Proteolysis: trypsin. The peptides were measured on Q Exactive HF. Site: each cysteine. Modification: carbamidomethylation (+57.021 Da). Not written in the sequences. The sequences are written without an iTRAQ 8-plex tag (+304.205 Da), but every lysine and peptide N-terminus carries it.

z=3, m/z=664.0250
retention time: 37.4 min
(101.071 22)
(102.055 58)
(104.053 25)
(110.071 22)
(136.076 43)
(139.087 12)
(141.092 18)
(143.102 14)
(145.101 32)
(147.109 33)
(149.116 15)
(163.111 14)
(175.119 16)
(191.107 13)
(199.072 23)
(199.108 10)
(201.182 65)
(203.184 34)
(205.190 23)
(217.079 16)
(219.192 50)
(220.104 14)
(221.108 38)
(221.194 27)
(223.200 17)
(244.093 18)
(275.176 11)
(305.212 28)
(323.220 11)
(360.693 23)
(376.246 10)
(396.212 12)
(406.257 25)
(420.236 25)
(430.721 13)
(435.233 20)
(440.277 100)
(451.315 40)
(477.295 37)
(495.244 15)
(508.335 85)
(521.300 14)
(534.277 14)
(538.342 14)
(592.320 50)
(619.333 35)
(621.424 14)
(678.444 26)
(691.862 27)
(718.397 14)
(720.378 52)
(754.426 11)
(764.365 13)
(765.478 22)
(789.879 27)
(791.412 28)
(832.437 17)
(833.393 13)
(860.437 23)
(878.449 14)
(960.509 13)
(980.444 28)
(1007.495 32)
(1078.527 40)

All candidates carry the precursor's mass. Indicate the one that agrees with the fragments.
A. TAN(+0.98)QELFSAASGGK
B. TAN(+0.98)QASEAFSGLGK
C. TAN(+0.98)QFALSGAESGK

B: TAN(+0.98)QASEAFSGLGK. Number of matched b and y ions: 6 for A, 13 for B and 6 for C.

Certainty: 99%
Annotation: [(101.071, "imm Q"), (102.055, "imm E"), (305.212, "whole tag"), (406.257, "b1"), (451.315, "y1"), (477.295, "b2"), (508.335, "y2"), (592.320, "b3"), (621.424, "y3"), (678.444, "y4"), (720.378, "b4"), (765.478, "y5"), (791.412, "b5"), (860.437, "b6-H2O"), (878.449, "b6"), (1007.495, "b7"), (1078.527, "b8")]